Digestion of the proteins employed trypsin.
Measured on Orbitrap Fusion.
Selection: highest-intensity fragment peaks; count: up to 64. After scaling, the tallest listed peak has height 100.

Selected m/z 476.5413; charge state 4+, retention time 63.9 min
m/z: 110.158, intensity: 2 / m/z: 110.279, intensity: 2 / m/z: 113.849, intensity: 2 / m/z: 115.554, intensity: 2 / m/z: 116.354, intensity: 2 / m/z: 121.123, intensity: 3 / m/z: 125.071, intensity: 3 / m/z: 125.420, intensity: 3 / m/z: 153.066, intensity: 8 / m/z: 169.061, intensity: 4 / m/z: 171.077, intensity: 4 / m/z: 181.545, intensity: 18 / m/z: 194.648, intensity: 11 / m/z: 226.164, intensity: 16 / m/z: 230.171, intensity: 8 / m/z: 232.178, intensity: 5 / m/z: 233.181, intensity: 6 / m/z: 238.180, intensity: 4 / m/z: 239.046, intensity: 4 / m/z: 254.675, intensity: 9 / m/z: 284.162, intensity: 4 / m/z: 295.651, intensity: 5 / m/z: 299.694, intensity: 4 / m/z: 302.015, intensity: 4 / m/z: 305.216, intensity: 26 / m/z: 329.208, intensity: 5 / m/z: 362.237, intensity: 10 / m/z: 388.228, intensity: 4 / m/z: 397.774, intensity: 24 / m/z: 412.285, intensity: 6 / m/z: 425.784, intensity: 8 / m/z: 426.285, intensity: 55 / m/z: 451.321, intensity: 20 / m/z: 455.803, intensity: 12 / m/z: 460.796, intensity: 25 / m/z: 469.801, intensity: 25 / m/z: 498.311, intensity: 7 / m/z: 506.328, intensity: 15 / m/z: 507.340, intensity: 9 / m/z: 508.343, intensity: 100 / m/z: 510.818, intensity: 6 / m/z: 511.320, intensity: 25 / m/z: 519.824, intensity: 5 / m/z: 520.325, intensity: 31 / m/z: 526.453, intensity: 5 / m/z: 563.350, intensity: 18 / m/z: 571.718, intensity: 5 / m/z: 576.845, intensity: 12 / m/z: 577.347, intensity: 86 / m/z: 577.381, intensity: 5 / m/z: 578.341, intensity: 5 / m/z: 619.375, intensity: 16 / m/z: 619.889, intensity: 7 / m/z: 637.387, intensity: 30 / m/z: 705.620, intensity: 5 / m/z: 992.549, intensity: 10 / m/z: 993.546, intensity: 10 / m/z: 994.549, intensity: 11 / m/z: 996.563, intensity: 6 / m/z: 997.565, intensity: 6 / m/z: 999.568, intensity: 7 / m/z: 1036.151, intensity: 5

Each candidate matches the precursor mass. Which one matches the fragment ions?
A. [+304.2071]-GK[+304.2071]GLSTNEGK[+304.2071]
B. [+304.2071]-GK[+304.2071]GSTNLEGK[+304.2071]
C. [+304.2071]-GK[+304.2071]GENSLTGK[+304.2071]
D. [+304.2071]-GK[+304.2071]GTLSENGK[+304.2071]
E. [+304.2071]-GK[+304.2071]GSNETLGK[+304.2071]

B, [+304.2071]-GK[+304.2071]GSTNLEGK[+304.2071].

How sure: secure
What each peak is: 451.321 -> y1 +K[+304.2071], 226.164 -> y1^2, 508.343 -> y2 +G, 254.675 -> y2^2, 637.387 -> y3 +E, 362.237 -> b1 +[+304.2071]-G, 397.774 -> b2^2 +K[+304.2071], 426.285 -> b3^2 +G, 469.801 -> b4^2 +S, 520.325 -> b5^2 +T, 577.347 -> b6^2 +N, 619.375 -> y3-H2O, 460.796 -> b4-H2O^2, 511.320 -> b5-H2O^2, 305.216 -> tag ion